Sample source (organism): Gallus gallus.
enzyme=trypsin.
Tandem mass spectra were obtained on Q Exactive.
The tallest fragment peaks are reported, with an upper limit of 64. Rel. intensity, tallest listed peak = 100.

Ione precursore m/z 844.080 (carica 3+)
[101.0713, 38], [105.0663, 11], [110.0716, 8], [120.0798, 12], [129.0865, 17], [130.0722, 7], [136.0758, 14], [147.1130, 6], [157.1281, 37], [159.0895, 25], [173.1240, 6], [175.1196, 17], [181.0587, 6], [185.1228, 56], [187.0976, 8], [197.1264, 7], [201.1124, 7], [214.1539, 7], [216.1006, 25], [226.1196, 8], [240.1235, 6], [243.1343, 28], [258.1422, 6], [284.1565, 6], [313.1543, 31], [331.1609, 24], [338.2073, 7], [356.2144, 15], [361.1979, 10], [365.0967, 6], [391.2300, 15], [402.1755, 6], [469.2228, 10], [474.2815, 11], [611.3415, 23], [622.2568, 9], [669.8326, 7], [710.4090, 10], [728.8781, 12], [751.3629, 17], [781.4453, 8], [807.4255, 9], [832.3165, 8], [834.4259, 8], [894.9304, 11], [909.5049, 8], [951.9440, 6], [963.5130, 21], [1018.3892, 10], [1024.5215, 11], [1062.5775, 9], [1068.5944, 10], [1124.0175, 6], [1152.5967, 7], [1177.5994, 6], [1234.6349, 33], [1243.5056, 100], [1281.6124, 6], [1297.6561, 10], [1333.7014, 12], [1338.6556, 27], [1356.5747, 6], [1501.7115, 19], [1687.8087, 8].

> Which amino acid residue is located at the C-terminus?
It is arginine (R).

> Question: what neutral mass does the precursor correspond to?
2529.218 Da, which is the difference m/z − 1.00728 multiplied by 3.

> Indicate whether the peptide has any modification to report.
None to report.

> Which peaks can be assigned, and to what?
- 175.1196: y1
- 361.1979: y2
- 474.2815: y3
- 611.3415: y4
- 710.4090: y5
- 781.4453: y6
- 391.2300: y6^2+
- 909.5049: y7
- 1024.5215: y8
- 1152.5967: y9
- 1281.6124: y10
- 1338.6556: y11
- 669.8326: y11^2+
- 1501.7115: y12
- 751.3629: y12^2+
- 1687.8087: y13
- 894.9304: y14^2+
- 951.9440: y15^2+
- 1124.0175: y18^2+
- 258.1422: internal VGT
- 402.1755: internal TWN
- 101.0713: imm Q
- 110.0716: imm H
- 136.0758: imm Y
- 159.0895: imm W

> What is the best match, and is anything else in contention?
ALVGTWNTWYGEQDQAVHLWR
Probability correct: 99%

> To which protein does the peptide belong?
Nipsnap homolog 2 (NIPSNAP2, F1NZ68), residues 155 to 175; number of other genes with the same peptide: 1.

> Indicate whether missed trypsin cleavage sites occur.
It has none.

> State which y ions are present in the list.
y1, y2, y3, y4, y5, y6, y7, y8, y9, y10, y11, y12, y13, y14, y15 and y18.